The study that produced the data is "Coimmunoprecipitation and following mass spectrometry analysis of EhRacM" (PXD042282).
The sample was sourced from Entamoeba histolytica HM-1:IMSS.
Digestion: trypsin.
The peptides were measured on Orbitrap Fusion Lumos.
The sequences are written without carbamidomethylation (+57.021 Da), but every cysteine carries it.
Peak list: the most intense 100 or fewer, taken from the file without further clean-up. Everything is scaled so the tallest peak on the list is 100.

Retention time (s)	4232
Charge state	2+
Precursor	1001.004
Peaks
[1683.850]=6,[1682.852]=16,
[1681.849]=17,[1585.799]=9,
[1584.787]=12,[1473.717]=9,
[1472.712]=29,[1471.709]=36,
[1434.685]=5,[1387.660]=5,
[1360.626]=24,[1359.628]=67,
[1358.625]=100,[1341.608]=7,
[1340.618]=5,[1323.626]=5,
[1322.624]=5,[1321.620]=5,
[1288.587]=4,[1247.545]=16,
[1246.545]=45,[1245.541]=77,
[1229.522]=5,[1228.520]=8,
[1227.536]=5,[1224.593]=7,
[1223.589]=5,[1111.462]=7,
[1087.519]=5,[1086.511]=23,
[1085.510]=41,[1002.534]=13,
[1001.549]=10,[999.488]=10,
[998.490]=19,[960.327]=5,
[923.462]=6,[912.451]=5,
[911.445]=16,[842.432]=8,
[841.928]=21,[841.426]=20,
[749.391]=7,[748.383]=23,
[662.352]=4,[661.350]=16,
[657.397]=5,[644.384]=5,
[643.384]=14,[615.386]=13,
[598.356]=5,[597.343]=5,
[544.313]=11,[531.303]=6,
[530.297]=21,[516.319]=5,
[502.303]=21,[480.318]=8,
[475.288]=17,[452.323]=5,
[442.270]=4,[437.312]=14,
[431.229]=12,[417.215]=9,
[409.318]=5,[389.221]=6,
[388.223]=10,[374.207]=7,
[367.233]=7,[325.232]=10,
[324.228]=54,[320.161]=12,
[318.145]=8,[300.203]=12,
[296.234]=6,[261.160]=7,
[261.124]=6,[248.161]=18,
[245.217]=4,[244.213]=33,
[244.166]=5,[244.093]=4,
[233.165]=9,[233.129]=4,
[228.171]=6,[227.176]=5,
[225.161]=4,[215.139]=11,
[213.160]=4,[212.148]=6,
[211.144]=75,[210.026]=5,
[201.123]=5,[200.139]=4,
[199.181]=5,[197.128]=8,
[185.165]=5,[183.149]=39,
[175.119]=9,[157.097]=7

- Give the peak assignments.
  248.161 = y(2) +TK; 475.288 = y(4) +NI; 661.350 = y(6) +GE; 748.383 = y(7) +S; 911.445 = y(8) +Y; 1085.510 = y(10) +SS; 1245.541 = y(11) +C; 1358.625 = y(12) +L; 1471.709 = y(13) +I; 1584.787 = y(14) +L; 1681.849 = y(15) +P; 841.426 = y(15)++; 157.097 = b(2) +VG; 320.161 = b(3) +Y; 417.215 = b(4) +P; 530.297 = b(5) +L; 643.384 = b(6) +I; 1227.536 = y(11)-H2O; 1228.520 = y(11)-NH3; 1340.618 = y(12)-H2O; 1341.608 = y(12)-NH3; 389.221 = a(4); 502.303 = a(5); 615.386 = a(6); 183.149 = internal-PL-CO; 197.128 = internal-IT-H2O; 199.181 = internal-LI-CO; 211.144 = internal-PL; 215.139 = internal-IT; 227.176 = internal-LI; 233.129 = internal-YP-CO; 244.093 = internal-EN; 261.124 = internal-YP; 318.145 = internal-GYP; 324.228 = internal-PLI; 374.207 = internal-YPL; 431.229 = internal-GYPL; 437.312 = internal-PLIL; 597.343 = internal-PLILC; 212.148 = internal-PL isotope; 325.232 = internal-PLI isotope; 531.303 = b(5) isotope; 644.384 = b(6) isotope; 662.352 = y(6) isotope; 749.391 = y(7) isotope; 841.928 = y(15)++ isotope; 842.432 = y(15)++ 2nd isotope; 912.451 = y(8) isotope; 1086.511 = y(10) isotope; 1087.519 = y(10) 2nd isotope; 1229.522 = y(11)-NH3 isotope; 1246.545 = y(11) isotope; 1247.545 = y(11) 2nd isotope; 1359.628 = y(12) isotope; 1360.626 = y(12) 2nd isotope; 1472.712 = y(13) isotope; 1473.717 = y(13) 2nd isotope; 1585.799 = y(14) isotope; 1682.852 = y(15) isotope; 1683.850 = y(15) 2nd isotope

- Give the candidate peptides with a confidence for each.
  {"VGYPLILCSSYSGENITK": "confident"}

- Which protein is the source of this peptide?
  Rab family GTPase (EHI_040310, A0A8U0WPB0), residues 139 to 156.

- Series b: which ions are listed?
  b2, b3, b4, b5 and b6.

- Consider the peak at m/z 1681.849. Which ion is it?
  The peak at m/z 1681.849 is assigned to y(15), which represents the last 15 residues (PLILCSSYSGENITK), charge 1+.

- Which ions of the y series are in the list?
  y2, y4, y6, y7, y8, y10, y11, y12, y13, y14 and y15.